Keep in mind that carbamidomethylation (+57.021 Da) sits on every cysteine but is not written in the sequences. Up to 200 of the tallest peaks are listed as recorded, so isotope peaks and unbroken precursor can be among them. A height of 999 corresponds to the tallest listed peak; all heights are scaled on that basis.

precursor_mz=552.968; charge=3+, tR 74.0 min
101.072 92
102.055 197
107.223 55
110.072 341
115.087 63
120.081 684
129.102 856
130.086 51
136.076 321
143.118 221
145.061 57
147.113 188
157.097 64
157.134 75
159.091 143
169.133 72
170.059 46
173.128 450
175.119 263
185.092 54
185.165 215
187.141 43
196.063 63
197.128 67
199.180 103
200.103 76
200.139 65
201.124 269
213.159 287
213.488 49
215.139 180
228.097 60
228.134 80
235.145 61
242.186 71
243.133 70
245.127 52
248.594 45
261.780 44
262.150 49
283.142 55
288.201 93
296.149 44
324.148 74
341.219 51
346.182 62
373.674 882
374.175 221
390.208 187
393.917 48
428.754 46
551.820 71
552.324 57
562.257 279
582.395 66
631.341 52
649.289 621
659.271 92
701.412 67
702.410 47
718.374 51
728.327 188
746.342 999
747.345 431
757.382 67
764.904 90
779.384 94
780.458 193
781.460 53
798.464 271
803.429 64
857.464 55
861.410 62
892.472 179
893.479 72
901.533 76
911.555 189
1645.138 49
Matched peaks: y7 at 746.342, y7 2+ at 373.674, y6 at 649.289, y7 isotope at 747.345, y5 at 562.257, b7 at 798.464, y1 at 175.119, y7 2+ isotope at 374.175, imm(E) at 102.055, b7-H2O at 780.458, b8 at 911.555, y7-H2O at 728.327, y3 at 390.208, imm(Q) at 101.072, y14 2+ at 764.904, b3-H2O 2+ at 169.133, b2 at 242.186, b5 at 582.395, b7-H2O isotope at 781.460, y2-NH3 at 245.127, internal-LLN at 341.219, y2 at 262.150
Peptide candidates: {"KLLNLESLPSGDQSR": "near certain"}
Modified residues: none
Elemental formula: C70H121N21O25
Calculated mass: 1655.8842 Da
Intensity explained: 44%
Bond coverage: 10 of 14
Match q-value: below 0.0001
Source protein: ATP-dependent RNA helicase SUPV3L1, mitochondrial (Supv3l1, Q80YD1)
Location: 684-698
Protein's organism: Mus musculus
Precursor neutral mass: 1655.882 Da
Stretches of unproven order: L3-L5, E6-S7, G11-D12

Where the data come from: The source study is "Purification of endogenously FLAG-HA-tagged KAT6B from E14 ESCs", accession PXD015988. The sample was sourced from Mus musculus. The sample: strain: E14 embryonic stem cells; material: nuclear extract; genotype: endogenous N-terminal FLAG-HA-tagged Kat6b; treatment: FLAG affinity purification, bait KAT6B; extract: anti-FLAG pull-down eluate, in-gel trypsin digest. The peptides result from digestion with trypsin. Acquisition: HCD on Orbitrap Fusion Lumos.